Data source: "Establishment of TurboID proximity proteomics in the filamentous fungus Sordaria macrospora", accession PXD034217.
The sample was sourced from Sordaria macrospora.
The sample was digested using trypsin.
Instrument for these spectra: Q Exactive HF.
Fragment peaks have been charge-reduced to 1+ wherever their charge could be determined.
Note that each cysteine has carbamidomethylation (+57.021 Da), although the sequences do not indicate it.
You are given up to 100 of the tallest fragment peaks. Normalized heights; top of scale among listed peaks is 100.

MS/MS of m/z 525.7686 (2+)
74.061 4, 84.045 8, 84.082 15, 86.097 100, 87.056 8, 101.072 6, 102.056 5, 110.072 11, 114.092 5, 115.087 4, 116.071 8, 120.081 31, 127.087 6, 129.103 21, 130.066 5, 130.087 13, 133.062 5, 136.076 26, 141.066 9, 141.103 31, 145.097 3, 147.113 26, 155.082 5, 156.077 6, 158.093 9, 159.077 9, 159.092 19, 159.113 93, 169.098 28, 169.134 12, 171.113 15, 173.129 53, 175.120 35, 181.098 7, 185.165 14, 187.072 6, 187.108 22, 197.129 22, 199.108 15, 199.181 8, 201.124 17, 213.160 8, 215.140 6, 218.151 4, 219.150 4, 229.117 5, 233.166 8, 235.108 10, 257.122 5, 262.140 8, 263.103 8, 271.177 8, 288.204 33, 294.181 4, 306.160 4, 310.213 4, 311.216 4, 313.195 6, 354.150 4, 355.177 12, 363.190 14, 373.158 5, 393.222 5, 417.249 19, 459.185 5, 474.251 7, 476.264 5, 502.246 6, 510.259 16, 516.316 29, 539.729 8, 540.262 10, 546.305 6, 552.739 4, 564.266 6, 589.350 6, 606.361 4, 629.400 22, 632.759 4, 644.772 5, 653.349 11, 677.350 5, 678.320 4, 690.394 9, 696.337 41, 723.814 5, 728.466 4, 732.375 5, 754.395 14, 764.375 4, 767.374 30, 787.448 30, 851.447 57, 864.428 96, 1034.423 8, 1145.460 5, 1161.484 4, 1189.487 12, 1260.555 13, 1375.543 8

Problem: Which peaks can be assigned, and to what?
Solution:
147.113: y1
262.140: y2
363.190: y3
510.259: y4
696.337: y5
767.374: y6
864.428: y7
187.108: b2
129.103: y1-H2O
130.087: y1-NH3
678.320: y5-H2O
169.098: b2-H2O
159.113: a2
355.177: int(PAW)
502.246: int(PAWF)
74.061: immonium T
84.082: immonium K-NH3
120.081: immonium F
159.092: immonium W

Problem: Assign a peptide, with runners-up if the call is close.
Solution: SVPAWFTDK
Estimated confidence: very high, 99%

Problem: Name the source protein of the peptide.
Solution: Heat shock protein Hsp88 (SMACR_01721, A0A8S8ZYJ1), residues 142 to 150.